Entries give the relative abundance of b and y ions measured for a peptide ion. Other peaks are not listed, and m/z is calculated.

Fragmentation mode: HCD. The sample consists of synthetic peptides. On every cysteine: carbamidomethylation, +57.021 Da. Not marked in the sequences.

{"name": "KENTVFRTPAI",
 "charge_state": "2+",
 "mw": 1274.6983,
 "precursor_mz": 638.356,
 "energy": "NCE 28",
 "m_z": [132.102, 203.139, 258.145, 300.192, 372.188, 401.239, 402.242, 473.235, 488.764, 537.291, 557.341, 572.304, 572.809, 574.309, 704.409, 719.372, 803.477, 875.473, 904.525, 976.521, 1018.568, 1144.611, 1147.611],
 "y": [8, 3, 19, 43, 14, 16, 2, 8, 9, 13, 26, 22, 79, 4, 100, 7, 50, 9, 36, 18, 94, 2, 72],
 "annotation": ["y1+", "y2+", "b2+", "y3+", "b3+", "y4+", "y7++", "b4+", "b8++", "b9++", "y5+", "b5+", "b10++", "y10++", "y6+", "b6+", "y7+", "b7+", "y8+", "b8+", "y9+", "b10+", "y10+"]}

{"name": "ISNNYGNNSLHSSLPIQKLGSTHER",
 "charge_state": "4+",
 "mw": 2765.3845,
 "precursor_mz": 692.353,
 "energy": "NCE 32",
 "m_z": [175.119, 201.123, 304.162, 315.166, 400.206, 429.209, 441.220, 464.254, 528.283, 542.268, 563.973, 592.273, 629.300, 633.352, 668.692, 686.322, 706.707, 725.714, 733.410, 776.926, 780.068, 799.406, 818.082, 821.751, 845.455, 856.097, 856.424, 885.107, 901.997, 927.501, 945.513, 1002.535, 1055.559, 1088.067, 1169.599, 1265.696, 1388.619],
 "y": [22, 37, 5, 6, 6, 6, 9, 21, 8, 7, 8, 8, 20, 55, 6, 100, 9, 54, 5, 26, 39, 84, 17, 9, 39, 12, 17, 23, 10, 36, 11, 6, 18, 31, 11, 13, 5],
 "annotation": ["y1+", "b2+", "y2+", "b3+", "y7++", "b4+", "y3+", "y8++", "y9++", "y4+", "y15+++", "b5+", "y5+", "y11++", "y18+++", "y6+", "y19+++", "y20+++", "y13++", "y14++", "y21+++", "y7+", "y22+++", "b23+++", "y15++", "y23+++", "b16++", "y24+++", "y16++", "y8+", "y17++", "y18++", "y9+", "y20++", "y21++", "y11+", "b13+"]}

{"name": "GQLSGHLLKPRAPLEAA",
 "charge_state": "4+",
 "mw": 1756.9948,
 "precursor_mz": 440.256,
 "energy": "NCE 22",
 "m_z": [161.092, 186.087, 290.135, 299.171, 386.203, 403.730, 452.602, 458.273, 467.777, 487.284, 490.296, 516.303, 524.979, 533.311, 556.990, 580.284, 589.866, 629.873, 686.907, 693.368, 730.423, 734.941, 799.462, 806.452, 824.462, 934.547],
 "y": [52, 100, 1, 11, 3, 1, 1, 2, 1, 2, 6, 1, 16, 42, 11, 1, 1, 1, 16, 2, 7, 20, 74, 3, 1, 1],
 "annotation": ["y2+", "b2+", "y3+", "b3+", "b4+", "b8++", "b13+++", "y13+++", "b9++", "y14+++", "b14+++", "b10++", "y15+++", "b15+++", "b16+++", "b6+", "y11++", "b12++", "y13++", "b7+", "y14++", "b14++", "b15++", "b8+", "y8+", "b9+"]}

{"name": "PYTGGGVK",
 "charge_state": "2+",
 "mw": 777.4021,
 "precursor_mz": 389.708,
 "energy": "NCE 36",
 "m_z": [147.113, 246.181, 261.123, 303.203, 360.224, 417.246, 518.293, 681.357],
 "y": [100, 30, 13, 10, 12, 56, 71, 49],
 "annotation": ["y1+", "y2+", "b2+", "y3+", "y4+", "y5+", "y6+", "y7+"]}

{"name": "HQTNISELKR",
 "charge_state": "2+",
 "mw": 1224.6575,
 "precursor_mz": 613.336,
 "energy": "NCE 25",
 "m_z": [175.119, 266.125, 367.172, 416.298, 544.807, 594.299, 632.373, 745.457, 859.500, 923.458, 960.547, 1051.553, 1088.606],
 "y": [22, 73, 6, 5, 46, 8, 9, 7, 17, 4, 100, 12, 35],
 "annotation": ["y1+", "b2+", "b3+", "y3+", "y9++", "b5+", "y5+", "y6+", "y7+", "b8+", "y8+", "b9+", "y9+"]}

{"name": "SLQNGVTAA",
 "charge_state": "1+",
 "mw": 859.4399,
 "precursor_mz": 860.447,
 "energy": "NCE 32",
 "m_z": [161.092, 201.123, 262.140, 329.182, 443.225, 500.246, 599.315, 660.331, 700.362, 771.400],
 "y": [7, 58, 22, 60, 32, 100, 35, 10, 12, 11],
 "annotation": ["y2+", "b2+", "y3+", "b3+", "b4+", "b5+", "b6+", "y7+", "b7+", "b8+"]}

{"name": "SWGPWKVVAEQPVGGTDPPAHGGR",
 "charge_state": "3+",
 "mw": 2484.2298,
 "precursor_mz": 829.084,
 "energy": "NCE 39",
 "m_z": [175.119, 213.614, 232.140, 274.119, 289.162, 297.659, 331.140, 346.185, 426.221, 497.258, 594.311, 614.272, 691.363, 742.367, 841.436, 940.504, 1011.541, 1021.481, 1140.584, 1217.602, 1268.642],
 "y": [11, 2, 2, 5, 5, 5, 2, 12, 5, 5, 13, 2, 100, 2, 6, 4, 3, 6, 2, 4, 2],
 "annotation": ["y1+", "y4++", "y2+", "b2+", "y3+", "y6++", "b3+", "y7++", "y4+", "y5+", "y6+", "b5+", "y7+", "b6+", "b7+", "b8+", "b9+", "y11+", "b10+", "y13+", "b11+"]}

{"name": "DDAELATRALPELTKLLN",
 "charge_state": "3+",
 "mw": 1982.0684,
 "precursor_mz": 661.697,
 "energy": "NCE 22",
 "m_z": [133.061, 231.061, 246.145, 302.098, 351.231, 359.229, 431.141, 436.709, 464.279, 472.228, 487.324, 520.821, 528.770, 544.225, 577.296, 588.372, 615.262, 634.390, 641.817, 684.914, 698.359, 701.456, 716.310, 720.433, 748.883, 776.975, 812.931, 830.498, 841.496, 869.473, 872.411, 877.015, 926.015, 927.551, 943.448, 1040.635, 1056.532],
 "y": [8, 8, 2, 8, 1, 1, 13, 28, 100, 35, 3, 4, 23, 6, 1, 6, 3, 2, 1, 9, 1, 5, 1, 26, 1, 21, 1, 3, 10, 4, 2, 5, 8, 64, 34, 1, 30],
 "annotation": ["y1+", "b2+", "y2+", "b3+", "y6++", "y3+", "b4+", "b8++", "y8++", "b9++", "y4+", "y9++", "b10++", "b5+", "b11++", "y5+", "b6+", "y11++", "b12++", "y12++", "b13++", "y6+", "b7+", "y13++", "b14++", "y14++", "b15++", "y7+", "y15++", "b16++", "b8+", "y16++", "b17++", "y8+", "b9+", "y9+", "b10+"]}

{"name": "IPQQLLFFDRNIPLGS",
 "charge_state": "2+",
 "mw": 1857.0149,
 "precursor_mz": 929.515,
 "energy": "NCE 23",
 "m_z": [211.144, 339.203, 373.208, 467.261, 580.345, 686.872, 693.429, 743.414, 756.436, 791.941, 840.498, 848.483, 871.463, 872.973, 876.993, 987.566, 1018.532, 1102.593, 1165.600, 1278.684, 1391.768, 1485.821],
 "y": [14, 7, 100, 20, 33, 6, 21, 26, 12, 9, 22, 29, 51, 64, 26, 22, 34, 9, 39, 32, 10, 43],
 "annotation": ["b2+", "b3+", "y4+", "b4+", "b5+", "b11++", "b6+", "b12++", "y7+", "b13++", "b7+", "b14++", "y8+", "y15++", "b15++", "b8+", "y9+", "b9+", "y10+", "y11+", "y12+", "b12+"]}

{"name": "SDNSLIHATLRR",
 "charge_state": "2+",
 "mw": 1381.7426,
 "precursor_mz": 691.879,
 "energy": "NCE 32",
 "m_z": [175.119, 203.066, 317.109, 377.228, 404.141, 433.770, 444.304, 490.312, 517.225, 533.828, 545.352, 590.849, 616.389, 630.309, 753.448, 767.368, 838.405, 866.532, 939.453, 1052.537, 1208.638],
 "y": [23, 1, 1, 6, 6, 5, 1, 3, 6, 3, 1, 100, 5, 2, 8, 4, 3, 3, 1, 1, 11],
 "annotation": ["y1+", "b2+", "b3+", "y6++", "b4+", "y7++", "y3+", "y8++", "b5+", "y9++", "y4+", "y10++", "y5+", "b6+", "y6+", "b7+", "b8+", "y7+", "b9+", "b10+", "b11+"]}

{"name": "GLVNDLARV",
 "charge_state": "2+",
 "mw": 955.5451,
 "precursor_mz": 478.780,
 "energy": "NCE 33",
 "m_z": [118.086, 171.113, 270.181, 274.187, 344.193, 345.224, 384.224, 393.727, 420.240, 458.309, 499.251, 573.336, 612.335, 687.378, 786.447, 839.473],
 "y": [1, 28, 5, 5, 1, 17, 1, 1, 1, 32, 1, 31, 1, 100, 38, 1],
 "annotation": ["y1+", "b2+", "b3+", "y2+", "y6++", "y3+", "b4+", "y7++", "b8++", "y4+", "b5+", "y5+", "b6+", "y6+", "y7+", "b8+"]}

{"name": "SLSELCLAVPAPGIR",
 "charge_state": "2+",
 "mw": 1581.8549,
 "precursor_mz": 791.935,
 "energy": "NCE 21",
 "m_z": [175.119, 201.123, 288.155, 288.203, 345.224, 417.198, 442.277, 513.314, 527.297, 530.282, 583.839, 610.367, 648.361, 690.313, 691.877, 709.436, 748.419, 780.473, 803.397, 874.434, 893.557, 973.502, 1053.587, 1070.555, 1141.592, 1166.671, 1295.714, 1382.746, 1408.750],
 "y": [1, 2, 1, 1, 1, 4, 11, 2, 1, 5, 1, 100, 1, 4, 2, 28, 1, 24, 6, 12, 10, 21, 15, 1, 3, 4, 1, 1, 1],
 "annotation": ["y1+", "b2+", "b3+", "y2+", "y3+", "b4+", "y4+", "y5+", "y10++", "b5+", "y11++", "y6+", "y12++", "b6+", "y13++", "y7+", "y14++", "y8+", "b7+", "b8+", "y9+", "b9+", "y10+", "b10+", "b11+", "y11+", "y12+", "y13+", "b14+"]}

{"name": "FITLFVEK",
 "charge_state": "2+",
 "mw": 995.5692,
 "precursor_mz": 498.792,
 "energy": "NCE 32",
 "m_z": [147.113, 261.160, 276.155, 362.207, 368.716, 375.224, 475.292, 522.292, 622.360, 635.376, 721.428, 736.424, 849.508],
 "y": [8, 23, 20, 39, 1, 22, 1, 29, 1, 13, 1, 100, 10],
 "annotation": ["y1+", "b2+", "y2+", "b3+", "y6++", "y3+", "b4+", "y4+", "b5+", "y5+", "b6+", "y6+", "y7+"]}

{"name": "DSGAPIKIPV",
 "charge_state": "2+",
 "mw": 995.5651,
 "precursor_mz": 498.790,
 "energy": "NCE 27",
 "m_z": [118.086, 203.066, 215.139, 260.088, 328.223, 331.125, 333.731, 335.182, 369.250, 391.724, 397.760, 428.178, 440.250, 441.276, 456.318, 541.262, 569.402, 666.455, 669.357, 737.492, 782.441, 794.513],
 "y": [1, 12, 100, 55, 5, 49, 55, 1, 3, 1, 1, 2, 2, 1, 6, 4, 2, 58, 7, 2, 47, 4],
 "annotation": ["y1+", "b2+", "y2+", "b3+", "y3+", "b4+", "y6++", "b7++", "y7++", "b8++", "y8++", "b5+", "b9++", "y9++", "y4+", "b6+", "y5+", "y6+", "b7+", "y7+", "b8+", "y8+"]}